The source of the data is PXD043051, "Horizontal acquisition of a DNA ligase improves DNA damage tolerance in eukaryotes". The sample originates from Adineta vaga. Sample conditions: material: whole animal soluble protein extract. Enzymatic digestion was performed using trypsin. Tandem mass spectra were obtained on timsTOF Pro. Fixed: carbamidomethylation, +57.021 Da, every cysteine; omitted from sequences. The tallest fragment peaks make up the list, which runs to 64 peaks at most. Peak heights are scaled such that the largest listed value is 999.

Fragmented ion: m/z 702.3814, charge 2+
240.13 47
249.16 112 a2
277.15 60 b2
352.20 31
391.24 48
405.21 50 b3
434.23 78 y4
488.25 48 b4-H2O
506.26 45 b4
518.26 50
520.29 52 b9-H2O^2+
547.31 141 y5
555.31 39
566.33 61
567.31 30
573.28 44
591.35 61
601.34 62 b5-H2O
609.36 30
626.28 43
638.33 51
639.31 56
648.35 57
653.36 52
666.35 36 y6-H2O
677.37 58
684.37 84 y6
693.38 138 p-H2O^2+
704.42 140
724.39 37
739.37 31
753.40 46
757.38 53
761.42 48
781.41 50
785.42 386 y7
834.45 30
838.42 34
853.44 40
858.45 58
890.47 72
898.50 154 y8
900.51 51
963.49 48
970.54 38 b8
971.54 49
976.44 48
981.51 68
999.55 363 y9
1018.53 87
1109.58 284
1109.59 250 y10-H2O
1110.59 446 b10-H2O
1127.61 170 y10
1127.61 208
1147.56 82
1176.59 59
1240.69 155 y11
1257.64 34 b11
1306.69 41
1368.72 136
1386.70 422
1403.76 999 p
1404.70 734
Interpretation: YLQTLTHISAEK
Posterior probability: 99%
Elemental formula: C63H102N16O20; Calculated mass: 1402.7456 Da; Matched intensity: 51%; Bonds covered: 9 of 11; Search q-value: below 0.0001; Measured neutral mass: 1402.748 Da